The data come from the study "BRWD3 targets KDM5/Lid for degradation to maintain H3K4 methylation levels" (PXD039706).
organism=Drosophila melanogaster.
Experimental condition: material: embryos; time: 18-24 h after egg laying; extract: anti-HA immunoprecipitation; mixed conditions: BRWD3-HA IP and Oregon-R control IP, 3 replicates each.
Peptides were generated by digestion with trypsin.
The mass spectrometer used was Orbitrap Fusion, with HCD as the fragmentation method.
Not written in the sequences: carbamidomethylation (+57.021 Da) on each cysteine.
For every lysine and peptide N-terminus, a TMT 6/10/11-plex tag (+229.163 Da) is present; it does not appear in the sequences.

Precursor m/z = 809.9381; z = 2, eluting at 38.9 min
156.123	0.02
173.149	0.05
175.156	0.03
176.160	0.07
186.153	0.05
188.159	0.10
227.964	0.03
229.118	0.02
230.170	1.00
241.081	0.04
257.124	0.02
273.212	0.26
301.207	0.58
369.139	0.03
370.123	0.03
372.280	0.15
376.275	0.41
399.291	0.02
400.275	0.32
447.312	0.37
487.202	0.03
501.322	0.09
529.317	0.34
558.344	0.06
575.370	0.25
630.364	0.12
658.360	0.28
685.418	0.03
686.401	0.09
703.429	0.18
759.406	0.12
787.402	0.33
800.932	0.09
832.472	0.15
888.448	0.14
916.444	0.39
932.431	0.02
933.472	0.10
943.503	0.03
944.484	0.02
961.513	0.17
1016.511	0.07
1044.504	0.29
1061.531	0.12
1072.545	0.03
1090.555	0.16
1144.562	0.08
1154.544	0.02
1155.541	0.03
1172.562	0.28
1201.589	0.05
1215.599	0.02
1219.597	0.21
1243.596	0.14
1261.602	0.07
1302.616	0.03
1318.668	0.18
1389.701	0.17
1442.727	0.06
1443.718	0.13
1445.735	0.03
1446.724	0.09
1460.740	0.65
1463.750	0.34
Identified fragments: y1 +K 376.275, y2 +A 447.312, y3 +Q 575.370, y4 +Q 703.429, y5 +E 832.472, y6 +E 961.513, y7 +E 1090.555, y8 +E 1219.597, y9 +V 1318.668, b1 +A 301.207, b2 +V 400.275, b3 +E 529.317, b4 +E 658.360, b5 +E 787.402, b6 +E 916.444, b7 +Q 1044.504, b8 +Q 1172.562, b9 +A 1243.596, y3-NH3 558.344, y4-H2O 685.418, y4-NH3 686.401, y6-H2O 943.503, y6-NH3 944.484, y7-H2O 1072.545, y8-H2O 1201.589, b8-H2O 1154.544, b8-NH3 1155.541, a1 273.212, a2 372.280, a3 501.322, a4 630.364, a5 759.406, a6 888.448, a7 1016.511, a8 1144.562, a9 1215.599, prec-H2O++ 800.932, internal-VE 229.118, internal-QQ 257.124, internal-VEEE 487.202, intact tag 230.170
Sequence: AVEEEEQQAK
Confidence: 99%
Modified residues: only the fixed ones; Molecular formula: C63[13C]8H117N15[15N]2O25; Calculated monoisotopic mass: 1617.8616 Da; Matched intensity: 77%; Bond coverage: 9 of 9; Observed mass: 1617.862 Da; Order not shown by the fragments: none